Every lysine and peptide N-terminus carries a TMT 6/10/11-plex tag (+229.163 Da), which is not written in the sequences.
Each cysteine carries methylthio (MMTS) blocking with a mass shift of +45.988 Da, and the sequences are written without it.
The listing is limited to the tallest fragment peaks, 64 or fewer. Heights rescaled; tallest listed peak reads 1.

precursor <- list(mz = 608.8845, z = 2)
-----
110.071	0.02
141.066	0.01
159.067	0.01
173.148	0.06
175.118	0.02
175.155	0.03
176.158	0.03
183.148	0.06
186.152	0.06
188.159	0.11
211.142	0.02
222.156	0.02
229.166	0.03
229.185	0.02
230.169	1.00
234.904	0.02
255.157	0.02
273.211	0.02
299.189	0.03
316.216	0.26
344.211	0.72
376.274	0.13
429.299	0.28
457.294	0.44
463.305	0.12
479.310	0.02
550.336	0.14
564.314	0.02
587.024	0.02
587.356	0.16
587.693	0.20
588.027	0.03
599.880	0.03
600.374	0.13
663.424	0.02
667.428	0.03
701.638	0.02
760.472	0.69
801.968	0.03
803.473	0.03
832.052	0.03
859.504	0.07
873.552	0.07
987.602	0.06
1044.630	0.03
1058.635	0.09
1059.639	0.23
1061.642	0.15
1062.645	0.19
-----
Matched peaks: intact tag 230.169, b1 344.211, y5 760.472, b2 457.294, a2 429.299, a1 316.216, y3 550.336, y1 376.274, prec-NH3^2+ 600.374, y2 463.305, y6 873.552, int(LP-CO) 183.148, prec-H2O^2+ 599.880, b4 667.428, y4 663.424, int(LP) 211.142
Leading candidate: NLPLSSK
Probability correct: 0.99
Competing matches: n/a
Modified residues: only the fixed ones | Molecular formula: C49[13C]8H99N11[15N]2O15 | Calculated monoisotopic mass: 1215.7593 Da | Mass error: -4.0 ppm | Matched intensity: 69% | Cleavages seen: 6 of 6 | Precursor neutral mass: 1215.754 Da | Residues the ladder does not order: none

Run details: Species listed for the study: Mus musculus and Rattus norvegicus. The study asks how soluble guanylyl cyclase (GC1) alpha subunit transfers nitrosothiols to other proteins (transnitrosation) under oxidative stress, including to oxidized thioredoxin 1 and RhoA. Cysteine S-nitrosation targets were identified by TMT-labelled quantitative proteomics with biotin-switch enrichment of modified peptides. The protease used was trypsin. Instrument | Q Exactive HF.